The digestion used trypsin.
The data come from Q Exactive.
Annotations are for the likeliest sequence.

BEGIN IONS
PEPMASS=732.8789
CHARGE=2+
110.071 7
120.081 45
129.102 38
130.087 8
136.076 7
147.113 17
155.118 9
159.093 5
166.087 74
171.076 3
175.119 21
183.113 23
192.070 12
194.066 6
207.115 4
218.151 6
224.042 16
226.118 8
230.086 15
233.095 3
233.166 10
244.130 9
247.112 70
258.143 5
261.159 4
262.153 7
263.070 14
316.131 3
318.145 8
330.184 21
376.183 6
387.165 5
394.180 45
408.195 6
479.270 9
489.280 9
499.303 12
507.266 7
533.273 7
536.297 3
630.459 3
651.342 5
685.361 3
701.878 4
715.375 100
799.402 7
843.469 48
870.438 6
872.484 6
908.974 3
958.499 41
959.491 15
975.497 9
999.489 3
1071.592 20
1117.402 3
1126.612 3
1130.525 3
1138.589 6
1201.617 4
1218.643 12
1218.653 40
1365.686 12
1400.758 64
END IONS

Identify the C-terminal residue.
Arginine, R.

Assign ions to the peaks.
120.081 -> imm(F) | 175.119 -> y1 | 183.113 -> b2-CH4SO | 233.166 -> internal FI-CO | 244.130 -> internal DK | 247.112 -> b2 | 261.159 -> internal FI | 262.153 -> y2 | 330.184 -> b3-CH4SO | 394.180 -> b3 | 408.195 -> internal M[Oxidation]FI | 479.270 -> a4 | 489.280 -> y4 | 507.266 -> b4 | 536.297 -> y9 2+ | 715.375 -> y6 | 843.469 -> y7 | 958.499 -> y8 | 1071.592 -> y9 | 1201.617 -> y10-NH3 | 1218.643 -> y10 | 1365.686 -> y11

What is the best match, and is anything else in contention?
VM[Oxidation]FIDKPENLSR
Match confidence: firm

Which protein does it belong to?
Putative phosphatase YxeH (yxeH, P54947), residues 153 to 164.